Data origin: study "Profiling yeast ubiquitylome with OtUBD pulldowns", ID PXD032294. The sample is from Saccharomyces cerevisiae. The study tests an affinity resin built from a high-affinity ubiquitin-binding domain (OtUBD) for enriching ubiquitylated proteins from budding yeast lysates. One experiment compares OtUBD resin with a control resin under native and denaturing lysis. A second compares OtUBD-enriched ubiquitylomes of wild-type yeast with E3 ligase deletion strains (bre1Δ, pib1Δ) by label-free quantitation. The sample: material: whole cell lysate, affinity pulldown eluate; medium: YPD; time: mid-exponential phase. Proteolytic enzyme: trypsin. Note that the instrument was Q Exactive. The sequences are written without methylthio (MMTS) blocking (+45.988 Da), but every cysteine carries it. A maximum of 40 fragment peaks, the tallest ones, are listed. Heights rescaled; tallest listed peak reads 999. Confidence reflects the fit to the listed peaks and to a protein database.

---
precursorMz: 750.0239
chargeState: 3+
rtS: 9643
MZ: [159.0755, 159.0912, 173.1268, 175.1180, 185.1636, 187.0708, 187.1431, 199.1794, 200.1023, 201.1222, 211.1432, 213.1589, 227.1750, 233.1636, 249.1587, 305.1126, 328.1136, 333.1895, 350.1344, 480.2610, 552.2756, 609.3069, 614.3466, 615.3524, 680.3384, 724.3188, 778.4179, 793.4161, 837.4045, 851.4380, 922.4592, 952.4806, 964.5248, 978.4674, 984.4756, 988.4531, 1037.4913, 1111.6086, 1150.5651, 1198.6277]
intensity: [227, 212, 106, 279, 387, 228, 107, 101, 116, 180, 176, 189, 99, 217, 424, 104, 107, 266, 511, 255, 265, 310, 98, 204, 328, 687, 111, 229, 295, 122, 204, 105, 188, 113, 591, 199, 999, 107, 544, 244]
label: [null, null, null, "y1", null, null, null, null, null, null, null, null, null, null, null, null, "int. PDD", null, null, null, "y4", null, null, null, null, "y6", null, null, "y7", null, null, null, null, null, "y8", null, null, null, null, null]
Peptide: TAGGFPDDINYIFLGDYVDR
Probability correct: 0.90
Chemical formula: C103H146N24O33; Matched intensity: 22%; Backbone bonds with an ion: 5 of 19; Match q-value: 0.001; Protein: Serine/threonine-protein phosphatase PP1-1 (SIT4, P20604)